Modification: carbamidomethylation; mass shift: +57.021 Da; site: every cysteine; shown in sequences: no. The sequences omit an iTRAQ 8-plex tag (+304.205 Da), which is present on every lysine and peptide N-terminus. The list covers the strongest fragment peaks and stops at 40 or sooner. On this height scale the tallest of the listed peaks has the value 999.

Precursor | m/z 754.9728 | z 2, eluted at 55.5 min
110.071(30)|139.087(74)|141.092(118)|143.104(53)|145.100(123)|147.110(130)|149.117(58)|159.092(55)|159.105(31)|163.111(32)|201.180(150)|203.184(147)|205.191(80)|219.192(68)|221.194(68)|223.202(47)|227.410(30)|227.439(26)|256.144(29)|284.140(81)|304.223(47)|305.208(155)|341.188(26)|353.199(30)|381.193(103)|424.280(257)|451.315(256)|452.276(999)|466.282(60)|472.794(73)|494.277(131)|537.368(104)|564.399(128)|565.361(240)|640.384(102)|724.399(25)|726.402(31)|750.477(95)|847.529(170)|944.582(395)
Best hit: FIPPWLK (prob. 99%)
PTMs: only the fixed ones
Molecular formula: C62[13C]14H117N15[15N]2O14
Error: -4.4 ppm
Bond coverage: 6 of 6
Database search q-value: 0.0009
Neutral mass: 1507.931 Da
Marked peaks:
110.071(30) ?|139.087(74) ?|141.092(118) ?|143.104(53) ?|145.100(123) ?|147.110(130) ?|149.117(58) ?|159.092(55) W immonium|159.105(31) ?|163.111(32) ?|201.180(150) ?|203.184(147) ?|205.191(80) ?|219.192(68) ?|221.194(68) ?|223.202(47) ?|227.410(30) ?|227.439(26) ?|256.144(29) int. PW-28|284.140(81) int. PW|304.223(47) ?|305.208(155) ?|341.188(26) ?|353.199(30) ?|381.193(103) ?|424.280(257) a1|451.315(256) y1|452.276(999) b1|466.282(60) ?|472.794(73) y5(2+)|494.277(131) ?|537.368(104) a2|564.399(128) y2|565.361(240) b2|640.384(102) ?|724.399(25) ?|726.402(31) ?|750.477(95) y3|847.529(170) y4|944.582(395) y5

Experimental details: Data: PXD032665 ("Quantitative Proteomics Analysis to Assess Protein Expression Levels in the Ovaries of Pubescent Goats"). The material is from Capra hircus. Conditions of this sample: strain: Anhui white goat; material: ovary; itraq mix: prepubertal and pubertal ovaries. The proteins were cleaved with trypsin. The spectra were recorded on Q Exactive HF.